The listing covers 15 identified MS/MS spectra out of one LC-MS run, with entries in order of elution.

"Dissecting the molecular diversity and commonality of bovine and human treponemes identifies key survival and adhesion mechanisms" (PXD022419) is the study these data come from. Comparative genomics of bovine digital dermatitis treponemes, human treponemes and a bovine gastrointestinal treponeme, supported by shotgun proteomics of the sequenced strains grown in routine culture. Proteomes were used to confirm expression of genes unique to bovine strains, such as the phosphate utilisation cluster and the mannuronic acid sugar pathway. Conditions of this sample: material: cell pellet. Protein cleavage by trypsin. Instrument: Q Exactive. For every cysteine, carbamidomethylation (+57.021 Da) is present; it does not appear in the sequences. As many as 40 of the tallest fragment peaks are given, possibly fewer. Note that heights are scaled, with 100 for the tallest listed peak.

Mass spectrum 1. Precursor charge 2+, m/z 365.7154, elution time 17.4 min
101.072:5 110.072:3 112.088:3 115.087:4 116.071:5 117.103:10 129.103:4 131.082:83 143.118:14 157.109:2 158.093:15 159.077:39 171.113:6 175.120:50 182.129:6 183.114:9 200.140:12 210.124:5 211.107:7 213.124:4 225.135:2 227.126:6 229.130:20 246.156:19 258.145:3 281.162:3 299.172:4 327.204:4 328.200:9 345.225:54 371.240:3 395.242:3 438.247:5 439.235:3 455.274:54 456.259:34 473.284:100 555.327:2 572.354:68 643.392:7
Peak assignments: 175.12 y(1)+ +R, 246.16 y(2)+ +A, 345.23 y(3)+ +V, 473.28 y(4)+ +Q, 572.35 y(5)+ +V, 643.39 y(6)+ +A, 159.08 b(2)+ +SA, 258.15 b(3)+ +V, 157.11 y(1)-H2O+, 158.09 y(1)-NH3+, 229.13 y(2)-NH3+, 328.20 y(3)-NH3+, 455.27 y(4)-H2O+, 456.26 y(4)-NH3+, 555.33 y(5)-NH3+, 131.08 a(2)+, 143.12 int. AV-CO, 171.11 int. AV, 299.17 int. AVQ, 327.20 int. VQV, 101.07 imm Q, 112.09 imm R-NH3
Peptide call: SAVQVAR
Estimated confidence: very strong, 99%
Modified residues: none; Chemical formula: C30H55N11O10; Precursor mass error: +4.0 ppm; Matched intensity: 86%; Cleavages seen: 6 of 6; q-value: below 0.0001; Measured neutral mass: 729.416 Da; Stretches of unproven order: none

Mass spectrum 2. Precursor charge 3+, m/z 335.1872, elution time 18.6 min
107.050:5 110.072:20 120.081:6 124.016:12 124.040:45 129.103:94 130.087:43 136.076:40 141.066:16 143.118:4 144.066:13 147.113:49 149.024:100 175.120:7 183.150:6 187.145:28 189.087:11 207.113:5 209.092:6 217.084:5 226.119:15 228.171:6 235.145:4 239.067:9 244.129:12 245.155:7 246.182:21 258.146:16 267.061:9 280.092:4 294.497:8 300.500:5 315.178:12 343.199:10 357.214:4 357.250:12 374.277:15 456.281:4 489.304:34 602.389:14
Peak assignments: 147.11 y(1)+ +K, 246.18 y(2)+ +V, 374.28 y(3)+ +K, 489.30 y(4)+ +D, 245.16 y(4)++, 602.39 y(5)+ +L, 129.10 y(1)-H2O+, 130.09 y(1)-NH3+, 228.17 y(2)-H2O+, 357.25 y(3)-NH3+, 343.20 int. DKV, 357.21 int. LDK, 456.28 int. LDKV
Peptide call: NADTLDKVK
Estimated confidence: very strong, 99%
Modified residues: none; Chemical formula: C42H74N12O16; Precursor mass error: +5.2 ppm; Matched intensity: 43%; Cleavages seen: 5 of 8; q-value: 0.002; Measured neutral mass: 1002.540 Da; Stretches of unproven order: N1-T4

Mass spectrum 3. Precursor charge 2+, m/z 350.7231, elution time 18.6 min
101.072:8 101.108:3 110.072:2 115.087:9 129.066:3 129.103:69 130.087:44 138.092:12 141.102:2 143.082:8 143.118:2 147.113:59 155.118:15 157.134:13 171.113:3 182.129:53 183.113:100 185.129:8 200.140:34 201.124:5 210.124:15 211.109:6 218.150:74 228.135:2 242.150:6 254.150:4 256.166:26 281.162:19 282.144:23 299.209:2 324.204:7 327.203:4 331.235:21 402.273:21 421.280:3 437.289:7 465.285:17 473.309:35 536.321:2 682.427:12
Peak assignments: 147.11 y(1)+ +K, 218.15 y(2)+ +A, 331.24 y(3)+ +I, 402.27 y(4)+ +A, 473.31 y(5)+ +A, 228.14 b(2)+ +QV, 129.10 y(1)-H2O+, 130.09 y(1)-NH3+, 201.12 y(2)-NH3+, 210.12 b(2)-H2O+, 211.11 b(2)-NH3+, 281.16 b(3)-H2O+, 282.14 b(3)-NH3+, 465.29 b(5)-H2O+, 536.32 b(6)-H2O+, 101.07 a(1)+, 200.14 a(2)+, 115.09 int. AA-CO, 143.08 int. AA, 143.12 int. VA-CO, 157.13 int. AI-CO, 171.11 int. VA, 185.13 int. AI, 242.15 int. VAA, 256.17 int. AAI, 327.20 int. AAIA, 101.11 imm K
Peptide call: QVAAIAK
Estimated confidence: very strong, 99%
Modified residues: none; Chemical formula: C31H57N9O9; Precursor mass error: +5.3 ppm; Matched intensity: 71%; Cleavages seen: 5 of 6; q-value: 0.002; Measured neutral mass: 699.432 Da; Stretches of unproven order: Q1-V2

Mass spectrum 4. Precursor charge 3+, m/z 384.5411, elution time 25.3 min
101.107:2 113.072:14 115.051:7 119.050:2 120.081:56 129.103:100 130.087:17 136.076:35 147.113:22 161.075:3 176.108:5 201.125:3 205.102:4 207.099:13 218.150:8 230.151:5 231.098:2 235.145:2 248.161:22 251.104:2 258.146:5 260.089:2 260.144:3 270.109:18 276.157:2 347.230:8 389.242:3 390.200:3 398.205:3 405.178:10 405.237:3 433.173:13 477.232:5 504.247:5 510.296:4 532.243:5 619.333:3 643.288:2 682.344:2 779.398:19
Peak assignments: 147.11 y(1)+ +K, 218.15 y(2)+ +A, 477.23 y(5)+ +GSD, 129.10 y(1)-H2O+, 130.09 y(1)-NH3+, 201.13 y(2)-NH3+, 510.30 b(6)-H2O+, 260.09 int. GSD, 101.11 imm K, 120.08 imm F
Peptide call: SKGVGVFGSDAK
Estimated confidence: strong, 90%
Modified residues: none; Chemical formula: C50H82N14O17; Precursor mass error: +2.8 ppm; Matched intensity: 49%; Cleavages seen: 3 of 11; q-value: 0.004; Measured neutral mass: 1150.601 Da; Stretches of unproven order: S1-F7, G8-D10
Another precursor seems to contribute: GGMKPGDYVTK (3+), giving 115.05 b(2)+, 248.16 y(2)+, 347.23 y(3)+, 643.29 b(7)+, 682.34 y(6)+, 779.40 y(7)+

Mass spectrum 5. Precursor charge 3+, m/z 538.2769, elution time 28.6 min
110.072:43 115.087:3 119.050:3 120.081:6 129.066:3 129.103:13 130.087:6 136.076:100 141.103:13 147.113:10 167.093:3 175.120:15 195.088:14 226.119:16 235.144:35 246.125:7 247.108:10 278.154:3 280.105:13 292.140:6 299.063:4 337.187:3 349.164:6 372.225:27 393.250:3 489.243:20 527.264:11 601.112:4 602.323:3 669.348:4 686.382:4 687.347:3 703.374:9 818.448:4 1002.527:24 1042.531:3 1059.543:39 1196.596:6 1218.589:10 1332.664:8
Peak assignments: 175.12 y(1)+ +R, 489.24 y(4)+ +ANE, 602.32 y(5)+ +I, 703.37 y(6)+ +T, 1002.53 y(9)+ +PTT, 1059.54 y(10)+ +G, 1196.60 y(11)+ +H, 1042.53 y(10)-NH3+, 1332.66 y(13)-H2O+, 235.14 a(2)+, 167.09 int. GH-CO, 195.09 int. GH, 292.14 int. PGH, 349.16 int. PGHG, 110.07 imm H, 136.08 imm Y
Peptide call: VYPGHGPTTTIANER
Estimated confidence: very strong, 99%
Modified residues: none; Chemical formula: C70H109N21O23; Precursor mass error: +5.2 ppm; Matched intensity: 65%; Cleavages seen: 7 of 14; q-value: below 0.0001; Measured neutral mass: 1611.809 Da; Stretches of unproven order: V1-G4, P7-T9, A12-E14

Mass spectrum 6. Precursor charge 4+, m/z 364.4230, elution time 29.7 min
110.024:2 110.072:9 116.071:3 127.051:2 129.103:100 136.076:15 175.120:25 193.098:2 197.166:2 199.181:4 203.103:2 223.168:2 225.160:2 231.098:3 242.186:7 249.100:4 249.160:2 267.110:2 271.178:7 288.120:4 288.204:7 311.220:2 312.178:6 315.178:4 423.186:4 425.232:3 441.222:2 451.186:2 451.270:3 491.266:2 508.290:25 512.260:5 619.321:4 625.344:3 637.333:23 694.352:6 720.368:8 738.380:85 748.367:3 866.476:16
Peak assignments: 175.12 y(1)+ +R, 312.18 y(2)+ +H, 441.22 y(3)+ +E, 512.26 y(4)+ +A, 625.34 y(5)+ +L, 110.07 imm H, 136.08 imm Y
Peptide call: DGDEHYILAEHR
Estimated confidence: strong, 90%
Modified residues: none; Chemical formula: C62H91N19O22; Precursor mass error: +2.9 ppm; Matched intensity: 16%; Cleavages seen: 5 of 11; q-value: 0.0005; Measured neutral mass: 1453.663 Da; Stretches of unproven order: D1-I7
Another precursor seems to contribute: ILKTEGYIR (3+), giving 288.20 y(2)+, 451.27 y(3)+, 508.29 y(4)+, 637.33 y(5)+, 738.38 y(6)+, 866.48 y(7)+

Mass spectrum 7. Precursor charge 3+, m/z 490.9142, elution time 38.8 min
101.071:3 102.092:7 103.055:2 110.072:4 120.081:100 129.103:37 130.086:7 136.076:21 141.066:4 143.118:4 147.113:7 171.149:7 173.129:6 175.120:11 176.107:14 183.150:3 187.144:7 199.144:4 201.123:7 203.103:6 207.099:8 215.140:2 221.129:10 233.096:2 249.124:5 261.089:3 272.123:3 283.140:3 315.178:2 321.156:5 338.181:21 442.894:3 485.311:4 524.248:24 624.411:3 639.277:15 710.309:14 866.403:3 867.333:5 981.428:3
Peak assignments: 175.12 y(1)+ +R, 338.18 y(2)+ +Y, 524.25 y(4)+ +GE, 639.28 y(5)+ +D, 710.31 y(6)+ +A, 866.40 y(8)+ +GV, 981.43 y(9)+ +D, 249.12 b(2)+ +FT, 321.16 y(2)-NH3+, 221.13 a(2)+, 187.14 int. TI-CO, 215.14 int. TI, 272.12 int. DGV, 120.08 imm F, 136.08 imm Y
Peptide call: FTIKDGVADGEYR
Estimated confidence: very strong, 99%
Modified residues: none; Chemical formula: C65H99N17O22; Precursor mass error: +3.9 ppm; Matched intensity: 61%; Cleavages seen: 8 of 12; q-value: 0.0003; Measured neutral mass: 1469.721 Da; Stretches of unproven order: F1-T2, I3-K4, G6-V7, G10-E11

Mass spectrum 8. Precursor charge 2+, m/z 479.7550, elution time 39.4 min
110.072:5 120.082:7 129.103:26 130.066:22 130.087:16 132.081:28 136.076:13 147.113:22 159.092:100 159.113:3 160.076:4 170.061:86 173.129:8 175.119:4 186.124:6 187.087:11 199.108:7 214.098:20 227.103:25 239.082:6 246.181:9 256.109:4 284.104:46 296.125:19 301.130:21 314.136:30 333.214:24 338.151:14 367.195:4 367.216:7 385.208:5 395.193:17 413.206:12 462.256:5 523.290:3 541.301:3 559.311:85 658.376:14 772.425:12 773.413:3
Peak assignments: 147.11 y(1)+ +K, 246.18 y(2)+ +V, 333.21 y(3)+ +S, 462.26 y(4)+ +E, 559.31 y(5)+ +P, 658.38 y(6)+ +V, 772.43 y(7)+ +N, 301.13 b(2)+ +WN, 129.10 y(1)-H2O+, 130.09 y(1)-NH3+, 541.30 y(5)-H2O+, 284.10 b(2)-NH3+, 199.11 int. PE-CO, 227.10 int. PE, 296.13 int. PES-H2O, 314.14 int. PES, 413.21 int. VPES, 159.09 imm W
Peptide call: WNVPESVK
Estimated confidence: very strong, 99%
Modified residues: none; Chemical formula: C44H67N11O13; Precursor mass error: +3.6 ppm; Matched intensity: 63%; Cleavages seen: 7 of 7; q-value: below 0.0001; Measured neutral mass: 957.495 Da; Stretches of unproven order: none

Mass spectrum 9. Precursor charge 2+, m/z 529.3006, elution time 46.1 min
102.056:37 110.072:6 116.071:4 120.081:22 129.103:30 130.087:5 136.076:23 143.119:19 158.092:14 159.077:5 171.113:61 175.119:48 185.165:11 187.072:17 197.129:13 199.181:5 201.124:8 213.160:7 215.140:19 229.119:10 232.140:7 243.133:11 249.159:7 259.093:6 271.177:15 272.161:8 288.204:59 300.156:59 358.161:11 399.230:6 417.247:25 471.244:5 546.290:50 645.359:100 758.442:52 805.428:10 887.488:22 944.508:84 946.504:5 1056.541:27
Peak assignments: 175.12 y(1)+ +R, 288.20 y(2)+ +L, 417.25 y(3)+ +E, 546.29 y(4)+ +E, 645.36 y(5)+ +V, 243.13 b(2)+ +EI, 158.09 y(1)-NH3+, 271.18 y(2)-NH3+, 102.06 a(1)+, 215.14 a(2)+, 143.12 int. LG-CO, 171.11 int. LG, 201.12 int. VE-CO, 229.12 int. VE, 259.09 int. EE, 358.16 int. VEE, 471.24 int. VEEL
Peptide call: EILGVEELR
Estimated confidence: strong, 90%
Modified residues: none; Chemical formula: C46H80N12O16; Precursor mass error: +4.8 ppm; Matched intensity: 53%; Cleavages seen: 6 of 8; Measured neutral mass: 1056.587 Da; Stretches of unproven order: E1-I2, L3-G4

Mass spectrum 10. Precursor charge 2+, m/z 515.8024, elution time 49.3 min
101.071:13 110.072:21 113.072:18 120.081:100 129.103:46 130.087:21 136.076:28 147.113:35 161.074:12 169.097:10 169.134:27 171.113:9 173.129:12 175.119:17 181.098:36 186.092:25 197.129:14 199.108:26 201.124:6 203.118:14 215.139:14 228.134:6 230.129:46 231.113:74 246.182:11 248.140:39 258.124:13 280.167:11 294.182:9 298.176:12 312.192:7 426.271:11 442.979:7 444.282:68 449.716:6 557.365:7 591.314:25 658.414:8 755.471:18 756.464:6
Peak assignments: 147.11 y(1)+ +K, 246.18 y(2)+ +V, 444.28 y(4)+ +PT, 557.37 y(5)+ +L, 658.41 y(6)+ +T, 755.47 y(7)+ +P, 129.10 y(1)-H2O+, 130.09 y(1)-NH3+, 426.27 y(4)-H2O+, 258.12 b(2)-H2O+, 101.07 a(1)+, 248.14 a(2)+, 280.17 int. PTV-H2O, 294.18 int. PTL-H2O, 298.18 int. PTV, 312.19 int. PTL, 120.08 imm F
Peptide call: QFPTLPTVK
Estimated confidence: very strong, 99%
Modified residues: none; Chemical formula: C49H79N11O13; Precursor mass error: +4.2 ppm; Matched intensity: 48%; Cleavages seen: 6 of 8; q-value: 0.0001; Measured neutral mass: 1029.590 Da; Stretches of unproven order: Q1-F2, P6-T7

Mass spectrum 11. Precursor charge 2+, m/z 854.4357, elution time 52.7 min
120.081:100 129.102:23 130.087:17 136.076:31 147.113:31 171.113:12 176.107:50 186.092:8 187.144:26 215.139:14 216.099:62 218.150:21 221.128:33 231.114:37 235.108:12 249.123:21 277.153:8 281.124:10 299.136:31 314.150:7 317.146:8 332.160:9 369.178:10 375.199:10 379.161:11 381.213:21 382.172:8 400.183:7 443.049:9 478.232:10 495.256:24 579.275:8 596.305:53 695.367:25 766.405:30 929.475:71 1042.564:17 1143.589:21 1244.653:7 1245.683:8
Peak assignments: 147.11 y(1)+ +K, 218.15 y(2)+ +A, 381.21 y(3)+ +Y, 495.26 y(4)+ +N, 596.31 y(5)+ +T, 695.37 y(6)+ +V, 766.41 y(7)+ +A, 929.48 y(8)+ +Y, 1042.56 y(9)+ +I, 1143.59 y(10)+ +T, 1244.65 y(11)+ +T, 249.12 b(2)+ +FT, 129.10 y(1)-H2O+, 130.09 y(1)-NH3+, 478.23 y(4)-NH3+, 579.28 y(5)-NH3+, 375.20 y(7)-NH3++, 231.11 b(2)-H2O+, 332.16 b(3)-H2O+, 221.13 a(2)+, 171.11 int. AV, 187.14 int. TI-CO, 215.14 int. TI, 216.10 int. TN, 235.11 int. YA, 277.15 int. IY, 299.14 int. TTN-H2O, 317.15 int. TTN, 379.16 int. TNY, 120.08 imm F, 136.08 imm Y
Peptide call: FTTNTTIYAVTNYAK
Estimated confidence: very strong, 99%
Modified residues: none; Chemical formula: C78H118N18O25; Precursor mass error: +3.1 ppm; Matched intensity: 87%; Cleavages seen: 12 of 14; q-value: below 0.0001; Measured neutral mass: 1706.857 Da; Stretches of unproven order: F1-T2, T3-N4

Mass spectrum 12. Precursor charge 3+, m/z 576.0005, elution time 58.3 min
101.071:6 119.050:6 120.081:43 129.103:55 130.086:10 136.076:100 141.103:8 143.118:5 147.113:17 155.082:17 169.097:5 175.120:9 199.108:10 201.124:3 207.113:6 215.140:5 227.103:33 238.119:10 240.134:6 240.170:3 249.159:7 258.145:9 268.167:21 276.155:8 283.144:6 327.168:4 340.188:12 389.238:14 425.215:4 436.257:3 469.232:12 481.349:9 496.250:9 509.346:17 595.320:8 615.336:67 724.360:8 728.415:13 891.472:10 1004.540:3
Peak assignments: 147.11 y(1)+ +K, 276.16 y(2)+ +E, 389.24 y(3)+ +L, 615.34 y(5)+ +PE, 728.42 y(6)+ +L, 891.47 y(7)+ +Y, 509.35 b(5)+, 129.10 y(1)-H2O+, 130.09 y(1)-NH3+, 258.15 y(2)-H2O+, 481.35 a(5)+, 141.10 int. PA-CO, 155.08 int. PG, 169.10 int. PA, 199.11 int. PE-CO, 227.10 int. PE, 268.17 int. IPG, 327.17 int. PASA, 340.19 int. LPE, 436.26 int. PGLPA, 469.23 int. PELE, 136.08 imm Y
Peptide call: KIPGLPASAYLPELEK
Estimated confidence: strong, 90%
Modified residues: none; Chemical formula: C81H132N18O23; Precursor mass error: +4.9 ppm; Matched intensity: 75%; Cleavages seen: 7 of 15; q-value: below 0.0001; Measured neutral mass: 1724.980 Da; Stretches of unproven order: K1-L5, P6-A9, P12-E13

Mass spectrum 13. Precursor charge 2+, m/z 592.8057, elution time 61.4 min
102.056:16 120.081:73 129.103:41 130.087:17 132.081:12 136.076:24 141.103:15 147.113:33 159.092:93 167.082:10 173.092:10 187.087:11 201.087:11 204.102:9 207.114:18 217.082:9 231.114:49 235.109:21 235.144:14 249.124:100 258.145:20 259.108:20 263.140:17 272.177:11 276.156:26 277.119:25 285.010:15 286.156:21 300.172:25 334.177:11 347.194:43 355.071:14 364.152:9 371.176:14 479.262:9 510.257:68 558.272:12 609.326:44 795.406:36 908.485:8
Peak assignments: 147.11 y(1)+ +K, 276.16 y(2)+ +E, 347.19 y(3)+ +A, 510.26 y(4)+ +Y, 609.33 y(5)+ +V, 795.41 y(6)+ +W, 908.49 y(7)+ +L, 277.12 b(2)+ +EF, 129.10 y(1)-H2O+, 130.09 y(1)-NH3+, 258.15 y(2)-H2O+, 259.11 b(2)-H2O+, 558.27 b(4)-H2O+, 102.06 a(1)+, 249.12 a(2)+, 173.09 int. AE-CO, 201.09 int. AE, 207.11 int. YA-CO, 235.11 int. YA, 235.14 int. VY-CO, 263.14 int. VY, 272.18 int. LW-CO, 286.16 int. WV, 300.17 int. LW, 334.18 int. VYA, 364.15 int. YAE, 120.08 imm F, 136.08 imm Y, 159.09 imm W
Peptide call: EFLWVYAEK
Estimated confidence: very strong, 99%
Modified residues: none; Chemical formula: C59H81N11O15; Precursor mass error: +4.6 ppm; Matched intensity: 84%; Cleavages seen: 7 of 8; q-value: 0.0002; Measured neutral mass: 1183.597 Da; Stretches of unproven order: E1-F2

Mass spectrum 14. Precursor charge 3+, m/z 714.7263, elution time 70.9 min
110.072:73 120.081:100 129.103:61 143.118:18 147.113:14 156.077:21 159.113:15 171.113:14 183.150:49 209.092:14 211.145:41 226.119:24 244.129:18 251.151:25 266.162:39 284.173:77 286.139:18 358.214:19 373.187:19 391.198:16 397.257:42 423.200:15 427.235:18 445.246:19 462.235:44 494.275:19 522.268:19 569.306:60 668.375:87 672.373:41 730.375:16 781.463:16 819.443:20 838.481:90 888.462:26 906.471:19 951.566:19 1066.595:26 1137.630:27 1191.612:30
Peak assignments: 147.11 y(1)+ +K, 284.17 y(2)+ +H, 397.26 y(3)+ +L, 569.31 y(5)+ +GD, 668.38 y(6)+ +V, 781.46 y(7)+ +I, 838.48 y(8)+ +G, 951.57 y(9)+ +L, 1066.60 y(10)+ +D, 1137.63 y(11)+ +A, 244.13 b(2)+ +DK, 391.20 b(3)+ +F, 462.24 b(4)+ +A, 672.37 b(6)+ +PI, 819.44 b(7)+ +F, 906.47 b(8)+ +S, 1191.61 b(11)+ +VAD, 129.10 y(1)-H2O+, 266.16 y(2)-H2O+, 494.28 y(4)-H2O+, 226.12 b(2)-H2O+, 373.19 b(3)-H2O+, 888.46 b(8)-H2O+, 143.12 int. VA-CO, 171.11 int. VA, 183.15 int. PI-CO, 211.15 int. PI, 251.15 int. LH, 286.14 int. VAD, 358.21 int. PIF, 423.20 int. GDLH, 445.25 int. PIFS, 110.07 imm H, 120.08 imm F
Peptide call: DKFAPIFSVADLGIVGDLHK
Estimated confidence: very strong, 99%
Modified residues: none; Chemical formula: C100H156N24O28; Precursor mass error: +2.3 ppm; Matched intensity: 92%; Cleavages seen: 16 of 19; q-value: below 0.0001; Measured neutral mass: 2141.157 Da; Stretches of unproven order: D1-K2, P5-I6, G16-D17

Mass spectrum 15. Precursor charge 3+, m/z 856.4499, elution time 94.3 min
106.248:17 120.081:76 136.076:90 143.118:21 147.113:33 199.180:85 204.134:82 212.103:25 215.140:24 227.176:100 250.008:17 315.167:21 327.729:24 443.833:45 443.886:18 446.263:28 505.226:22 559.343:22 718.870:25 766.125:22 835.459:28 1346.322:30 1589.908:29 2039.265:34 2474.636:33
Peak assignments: 147.11 y(1)+ +K, 204.13 y(2)+ +G, 446.26 y(4)+ +LE, 559.34 y(5)+ +L, 835.46 y(7)+ +FE, 227.18 b(2)+ +IL, 315.17 y(3)-H2O+, 199.18 a(2)+, 215.14 int. LT, 120.08 imm F, 136.08 imm Y
Peptide call: ILLTNDDGYGSAGIQTLFELLEGK
Estimated confidence: strong, 90%
Modified residues: none; Chemical formula: C115H183N27O39; Precursor mass error: +4.4 ppm; Matched intensity: 62%; Cleavages seen: 6 of 23; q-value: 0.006; Measured neutral mass: 2566.328 Da; Stretches of unproven order: L3-L17, F18-E19, L21-E22